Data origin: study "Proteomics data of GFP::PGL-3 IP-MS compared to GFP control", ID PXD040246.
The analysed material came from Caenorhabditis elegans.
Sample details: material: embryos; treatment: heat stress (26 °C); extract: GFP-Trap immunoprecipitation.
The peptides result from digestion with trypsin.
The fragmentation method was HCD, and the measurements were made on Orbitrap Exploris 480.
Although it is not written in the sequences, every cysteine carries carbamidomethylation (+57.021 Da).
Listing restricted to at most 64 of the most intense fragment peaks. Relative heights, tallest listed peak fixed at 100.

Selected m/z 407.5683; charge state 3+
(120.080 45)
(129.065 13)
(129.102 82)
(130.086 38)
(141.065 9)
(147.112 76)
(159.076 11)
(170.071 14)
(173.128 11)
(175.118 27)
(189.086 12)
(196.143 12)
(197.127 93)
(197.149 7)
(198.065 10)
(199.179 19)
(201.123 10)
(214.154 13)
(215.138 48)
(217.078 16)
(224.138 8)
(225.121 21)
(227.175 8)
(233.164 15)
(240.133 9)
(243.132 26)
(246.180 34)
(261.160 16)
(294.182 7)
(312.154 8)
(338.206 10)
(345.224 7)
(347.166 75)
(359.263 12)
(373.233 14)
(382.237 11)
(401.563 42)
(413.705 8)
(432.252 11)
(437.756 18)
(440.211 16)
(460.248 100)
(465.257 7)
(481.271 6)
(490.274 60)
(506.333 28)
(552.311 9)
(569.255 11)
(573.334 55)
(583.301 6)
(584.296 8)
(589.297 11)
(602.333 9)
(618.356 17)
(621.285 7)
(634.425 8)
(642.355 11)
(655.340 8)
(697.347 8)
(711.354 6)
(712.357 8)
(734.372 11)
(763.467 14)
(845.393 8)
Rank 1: QLSEEKFIVK (confident)
Modified residues: none
Chemical formula: C56H93N13O17
Monoisotopic mass: 1219.6812 Da
Mass error: +1.5 ppm
Matched intensity: 43%
Bond coverage: 7 of 9
Protein: Probable 26S proteasome regulatory subunit 10B (rpt-4, O17071)
Location: 80-89
Protein's organism: Caenorhabditis elegans
Marked peaks: y1 = 147.112 | y2 = 246.180 | y3 = 359.263 | y4 = 506.333 | y5 = 634.425 | y6 = 763.467 | y6^2+ = 382.237 | y8^2+ = 490.274 | y1-H2O = 129.102 | y1-NH3 = 130.086 | y6-H2O^2+ = 373.233 | y7-H2O^2+ = 437.756 | y8-H2O^2+ = 481.271 | b2-H2O = 224.138 | b2-NH3 = 225.121 | b3-NH3 = 312.154 | b4-H2O = 440.211 | b5-H2O = 569.255 | b6-H2O = 697.347 | b7-NH3 = 845.393 | a2 = 214.154 | precursor-H2O^3+ = 401.563 | imm F = 120.080